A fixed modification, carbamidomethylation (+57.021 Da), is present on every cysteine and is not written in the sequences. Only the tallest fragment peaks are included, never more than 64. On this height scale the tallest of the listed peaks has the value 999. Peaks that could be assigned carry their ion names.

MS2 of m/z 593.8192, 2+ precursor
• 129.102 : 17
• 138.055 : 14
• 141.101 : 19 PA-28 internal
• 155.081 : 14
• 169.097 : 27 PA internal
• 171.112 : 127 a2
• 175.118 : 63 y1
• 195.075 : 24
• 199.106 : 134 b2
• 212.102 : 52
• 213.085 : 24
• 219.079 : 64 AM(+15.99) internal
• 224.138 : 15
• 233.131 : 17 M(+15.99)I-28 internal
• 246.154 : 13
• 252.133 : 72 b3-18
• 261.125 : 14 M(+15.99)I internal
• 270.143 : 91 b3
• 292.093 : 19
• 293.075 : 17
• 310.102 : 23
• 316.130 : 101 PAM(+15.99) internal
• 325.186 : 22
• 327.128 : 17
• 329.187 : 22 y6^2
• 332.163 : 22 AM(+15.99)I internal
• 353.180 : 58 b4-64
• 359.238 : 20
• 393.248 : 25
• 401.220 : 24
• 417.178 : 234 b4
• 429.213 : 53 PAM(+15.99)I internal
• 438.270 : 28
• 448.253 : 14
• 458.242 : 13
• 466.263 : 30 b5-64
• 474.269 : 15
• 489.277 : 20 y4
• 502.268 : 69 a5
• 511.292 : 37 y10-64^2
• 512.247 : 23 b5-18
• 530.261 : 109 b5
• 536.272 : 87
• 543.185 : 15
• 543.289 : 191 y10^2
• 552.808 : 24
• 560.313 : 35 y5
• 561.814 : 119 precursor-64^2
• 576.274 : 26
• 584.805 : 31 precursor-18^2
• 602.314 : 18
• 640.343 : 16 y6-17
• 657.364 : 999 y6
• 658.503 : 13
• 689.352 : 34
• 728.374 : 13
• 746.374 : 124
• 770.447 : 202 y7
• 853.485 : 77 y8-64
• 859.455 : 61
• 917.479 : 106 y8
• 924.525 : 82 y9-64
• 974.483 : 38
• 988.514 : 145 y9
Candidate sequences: {"TPAM(+15.99)IPASVQR": 0.90}
Error: +5.3 ppm
Intensity explained: 80%
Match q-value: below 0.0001
Protein's organism: Caenorhabditis elegans
Order not shown by the fragments: S8-Q10

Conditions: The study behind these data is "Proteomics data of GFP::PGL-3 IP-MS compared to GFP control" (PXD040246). Taxon: Caenorhabditis elegans. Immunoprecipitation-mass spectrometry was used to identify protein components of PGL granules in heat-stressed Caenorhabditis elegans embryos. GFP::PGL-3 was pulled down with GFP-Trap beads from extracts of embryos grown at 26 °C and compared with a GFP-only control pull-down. Sample details: material: embryos; treatment: heat stress (26 °C); extract: GFP-Trap immunoprecipitation. The protease used was trypsin. MS/MS on Orbitrap Exploris 480, fragmentation by HCD.